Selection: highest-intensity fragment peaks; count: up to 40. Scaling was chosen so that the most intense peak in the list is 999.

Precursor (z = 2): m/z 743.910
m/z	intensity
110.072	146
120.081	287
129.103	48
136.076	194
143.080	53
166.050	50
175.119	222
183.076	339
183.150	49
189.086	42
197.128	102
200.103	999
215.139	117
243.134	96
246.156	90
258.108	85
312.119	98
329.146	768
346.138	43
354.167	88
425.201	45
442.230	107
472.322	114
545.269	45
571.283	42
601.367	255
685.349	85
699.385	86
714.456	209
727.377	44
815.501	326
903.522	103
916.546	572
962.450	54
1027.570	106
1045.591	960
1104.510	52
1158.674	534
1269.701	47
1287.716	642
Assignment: AQEIETTIEILAR
Chance of being right: 0.99
Monoisotopic mass: 1485.8039 Da; Backbone bonds with an ion: 10 of 12; Source protein: ATPase AAA-2 domain protein (Pden_4012, A1B984); Residues: 275-287; Species: Paracoccus denitrificans; Residues the ladder does not order: A1-Q2
Fragment annotation:
110.072	146	?
120.081	287	?
129.103	48	?
136.076	194	?
143.080	53	?
166.050	50	?
175.119	222	y1
183.076	339	b2-NH3
183.150	49	?
189.086	42	?
197.128	102	int. TI-H2O
200.103	999	b2
215.139	117	int. TI
243.134	96	int. EI
246.156	90	y2
258.108	85	int. QE
312.119	98	b3-NH3
329.146	768	b3
346.138	43	?
354.167	88	?
425.201	45	b4-NH3
442.230	107	b4
472.322	114	y4
545.269	45	?
571.283	42	?
601.367	255	y5
685.349	85	?
699.385	86	y12-H2O(2+)
714.456	209	y6
727.377	44	?
815.501	326	y7
903.522	103	?
916.546	572	y8
962.450	54	?
1027.570	106	y9-H2O
1045.591	960	y9
1104.510	52	?
1158.674	534	y10
1269.701	47	y11-H2O
1287.716	642	y11

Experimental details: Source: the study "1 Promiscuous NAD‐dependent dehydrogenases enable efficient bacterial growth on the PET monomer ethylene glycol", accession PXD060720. Taxon: Paracoccus denitrificans SD1. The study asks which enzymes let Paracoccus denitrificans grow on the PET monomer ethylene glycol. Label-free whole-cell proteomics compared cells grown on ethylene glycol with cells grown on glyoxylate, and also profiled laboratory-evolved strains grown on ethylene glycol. The sample: material: cells. Protease: trypsin. Spectra from Orbitrap Exploris 480, fragmentation method HCD.